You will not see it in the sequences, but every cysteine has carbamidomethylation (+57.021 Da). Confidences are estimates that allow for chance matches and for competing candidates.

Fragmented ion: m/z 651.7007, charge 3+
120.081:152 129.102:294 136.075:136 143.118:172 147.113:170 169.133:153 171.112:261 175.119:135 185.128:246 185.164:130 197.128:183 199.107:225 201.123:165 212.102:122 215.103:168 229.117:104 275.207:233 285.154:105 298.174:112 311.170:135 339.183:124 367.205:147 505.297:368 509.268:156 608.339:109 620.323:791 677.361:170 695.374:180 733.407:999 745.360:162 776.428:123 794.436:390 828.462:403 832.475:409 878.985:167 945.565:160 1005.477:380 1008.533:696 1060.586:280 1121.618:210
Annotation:
mz,ion
733.407,y6
620.323,y5
1008.533,b10
832.475,y7
828.462,y15^2+
794.436,b8
505.297,y4
129.102,y1-H2O
1060.586,y9
171.112,internal PT-CO
275.207,y2
199.107,internal PT
1121.618,b11
197.128,b2
695.374,b7
677.361,b7-H2O
147.113,y1
215.103,internal VD
878.985,y16^2+
201.123,internal DL-CO
945.565,y8
509.268,b5
169.133,a2
367.205,y6^2+
311.170,internal PNV
776.428,b8-H2O
212.102,internal PN
298.174,b3
608.339,b6
229.117,internal DL
Match: VPTPNVSVVDLVIN[+0.9840]TEKK
Estimated probability: 0.90
Other possibilities: PVTPNVSVVDLVIN[+0.9840]TEKK 0.10
Mods: deamidation on N14
Elemental formula: C87H149N21O29
Monoisotopic mass: 1952.0830 Da
Precursor mass error: -1.4 ppm
Share of listed intensity explained: 82%
Bond coverage: 14 of 17
From protein: Glyceraldehyde-3-phosphate dehydrogenase (AXG93_812s1060, A0A176VZ06)
Location: 327-344
Residues whose order the peaks leave open: V1-P2, P4-N5, T15-E16

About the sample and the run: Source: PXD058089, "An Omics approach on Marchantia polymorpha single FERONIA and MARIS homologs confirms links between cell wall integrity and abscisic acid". Material from Marchantia polymorpha was analysed. Sample conditions: run type: fraction series; material: thallus with rhizoids; pooled conditions: Tak-1, Tak-2, Mpfer-1, Mpmri-1; extract: strong cation exchange fractionation; fraction: SCX fraction 7. Proteins were cut into peptides with trypsin. The fragmentation method was HCD, and the measurements were made on Q Exactive Plus.